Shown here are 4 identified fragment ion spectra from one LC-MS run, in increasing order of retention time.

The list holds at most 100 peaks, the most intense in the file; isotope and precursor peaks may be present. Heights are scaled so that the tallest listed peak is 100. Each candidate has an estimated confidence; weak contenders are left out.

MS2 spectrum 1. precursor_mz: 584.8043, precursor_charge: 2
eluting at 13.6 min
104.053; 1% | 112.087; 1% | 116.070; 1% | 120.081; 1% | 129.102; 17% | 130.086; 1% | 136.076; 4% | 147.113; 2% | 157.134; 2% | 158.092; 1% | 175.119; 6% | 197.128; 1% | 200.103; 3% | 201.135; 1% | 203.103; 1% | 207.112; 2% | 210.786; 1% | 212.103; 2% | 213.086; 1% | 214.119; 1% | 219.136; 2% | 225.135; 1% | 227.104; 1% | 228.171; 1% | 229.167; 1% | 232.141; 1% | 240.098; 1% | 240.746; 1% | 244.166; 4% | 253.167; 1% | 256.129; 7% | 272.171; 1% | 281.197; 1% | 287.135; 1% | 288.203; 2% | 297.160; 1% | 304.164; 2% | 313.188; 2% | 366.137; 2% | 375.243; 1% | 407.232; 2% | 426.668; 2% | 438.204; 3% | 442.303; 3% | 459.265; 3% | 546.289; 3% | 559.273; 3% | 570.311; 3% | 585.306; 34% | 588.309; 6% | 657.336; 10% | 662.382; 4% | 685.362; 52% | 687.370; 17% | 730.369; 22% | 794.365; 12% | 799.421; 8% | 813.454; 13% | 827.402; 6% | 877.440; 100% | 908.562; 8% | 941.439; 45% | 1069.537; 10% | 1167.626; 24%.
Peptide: VKFTM(+15.99)EEIR (confidence 0.99)
Interpreted peaks:
| m/z | ion |
|---|---|
| 104.053 | M immonium |
| 112.087 | R-NH3 immonium |
| 120.081 | F immonium |
| 158.092 | y1-NH3 |
| 175.119 | y1 |
| 228.171 | b2 |
| 288.203 | y2 |
| 375.243 | b3 |
| 459.265 | b4-NH3 |
| 546.289 | y4 |
| 730.369 | y6-CH4SO |
| 794.365 | y6 |
| 877.440 | y7-CH4SO |
| 941.439 | y7 |
| 1069.537 | y8 |

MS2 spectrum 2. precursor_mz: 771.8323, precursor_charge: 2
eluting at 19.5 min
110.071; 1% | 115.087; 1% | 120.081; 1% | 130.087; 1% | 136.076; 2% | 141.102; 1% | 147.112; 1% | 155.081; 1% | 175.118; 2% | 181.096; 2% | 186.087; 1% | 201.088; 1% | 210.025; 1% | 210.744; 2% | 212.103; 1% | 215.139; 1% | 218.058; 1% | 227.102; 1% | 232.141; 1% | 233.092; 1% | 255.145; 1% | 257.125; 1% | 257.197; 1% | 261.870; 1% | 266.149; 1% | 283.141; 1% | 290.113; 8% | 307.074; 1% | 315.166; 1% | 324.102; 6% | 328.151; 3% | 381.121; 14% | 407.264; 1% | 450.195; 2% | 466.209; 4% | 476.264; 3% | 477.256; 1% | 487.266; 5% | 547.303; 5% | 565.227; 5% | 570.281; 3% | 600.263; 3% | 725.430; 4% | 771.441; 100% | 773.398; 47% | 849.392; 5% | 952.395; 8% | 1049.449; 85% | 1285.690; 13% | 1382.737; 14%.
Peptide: YC(+57.02)GIPSSNVDGDMK (confidence 0.99)
Interpreted peaks:
| m/z | ion |
|---|---|
| 130.087 | y1-NH3 |
| 136.076 | Y immonium |
| 147.112 | y1 |
| 218.058 | internal C(+57.02)G |
| 324.102 | b2 |
| 381.121 | b3 |
| 450.195 | y4 |
| 565.227 | y5 |
| 600.263 | internal PSSNVD |
| 952.395 | y9 |
| 1049.449 | y10 |

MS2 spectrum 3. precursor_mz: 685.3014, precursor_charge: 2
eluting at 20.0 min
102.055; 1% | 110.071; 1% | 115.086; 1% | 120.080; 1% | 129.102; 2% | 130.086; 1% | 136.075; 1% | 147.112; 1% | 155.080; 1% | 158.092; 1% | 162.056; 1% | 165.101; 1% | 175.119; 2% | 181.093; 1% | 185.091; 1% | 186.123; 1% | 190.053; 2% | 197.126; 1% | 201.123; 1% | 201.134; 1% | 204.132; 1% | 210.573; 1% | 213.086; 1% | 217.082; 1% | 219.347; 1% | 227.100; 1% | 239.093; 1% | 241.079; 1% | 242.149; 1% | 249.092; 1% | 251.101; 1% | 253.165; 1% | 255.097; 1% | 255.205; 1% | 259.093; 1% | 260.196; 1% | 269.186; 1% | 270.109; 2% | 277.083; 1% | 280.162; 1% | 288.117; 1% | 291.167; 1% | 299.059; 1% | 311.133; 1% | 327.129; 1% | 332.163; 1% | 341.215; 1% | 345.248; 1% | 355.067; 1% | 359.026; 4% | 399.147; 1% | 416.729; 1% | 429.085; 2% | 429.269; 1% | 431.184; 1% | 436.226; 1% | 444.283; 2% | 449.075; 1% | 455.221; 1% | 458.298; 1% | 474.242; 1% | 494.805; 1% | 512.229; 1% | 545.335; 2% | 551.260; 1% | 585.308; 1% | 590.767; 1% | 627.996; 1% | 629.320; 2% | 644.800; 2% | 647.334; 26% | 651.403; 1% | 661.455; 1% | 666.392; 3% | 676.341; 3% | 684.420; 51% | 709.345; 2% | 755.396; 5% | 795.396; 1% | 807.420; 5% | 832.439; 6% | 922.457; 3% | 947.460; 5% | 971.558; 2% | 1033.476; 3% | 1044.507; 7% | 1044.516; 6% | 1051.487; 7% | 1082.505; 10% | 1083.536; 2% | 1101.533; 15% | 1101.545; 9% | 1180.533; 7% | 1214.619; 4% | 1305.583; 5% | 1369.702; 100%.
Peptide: (+42.01)-M(+15.99)EEDFDREIK (confidence 0.90)
Interpreted peaks:
| m/z | ion |
|---|---|
| 102.055 | E immonium |
| 120.080 | F immonium |
| 129.102 | y1-H2O |
| 130.086 | y1-NH3 |
| 147.112 | y1 |
| 162.056 | a1 |
| 190.053 | b1 |
| 255.097 | b2-CH4SO |
| 260.196 | y2 |
| 545.335 | y4 |
| 590.767 | y9^2+ |
| 807.420 | y6 |
| 922.457 | y7 |
| 1033.476 | y8-H2O |
| 1051.487 | y8 |
| 1180.533 | y9 |

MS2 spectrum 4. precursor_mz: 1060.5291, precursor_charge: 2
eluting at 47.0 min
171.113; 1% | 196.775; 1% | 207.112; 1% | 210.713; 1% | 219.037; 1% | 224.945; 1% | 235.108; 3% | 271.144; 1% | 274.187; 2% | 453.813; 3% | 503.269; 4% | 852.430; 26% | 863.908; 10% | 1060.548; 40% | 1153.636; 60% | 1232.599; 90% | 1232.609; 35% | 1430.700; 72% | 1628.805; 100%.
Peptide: AYVSAPTPTPPADC(+57.02)QLYLR (confidence 0.90)
Interpreted peaks:
| m/z | ion |
|---|---|
| 207.112 | a2 |
| 235.108 | b2 |
| 852.430 | y6 |
| 1232.609 | y10 |
| 1430.700 | y12 |
| 1628.805 | y14 |

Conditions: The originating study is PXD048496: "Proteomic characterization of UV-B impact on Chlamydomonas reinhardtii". The sample under study is from Chlamydomonas reinhardtii. Cells disrupted with glass beads; membrane-enriched pellet solubilized in SDS/Laemmli, stacked in NuPAGE gel, in-gel trypsin digestion; nanoLC-MS/MS on a C18 column with 120-min gradient, Q Exactive HF, label-free. Sample conditions: material: cells, membrane-enriched pellet; treatment: control (UV-B blocked); time: 16 h; medium: High Salt Medium. Peptides were generated by digestion with trypsin. Mass spectrometer: Q Exactive HF.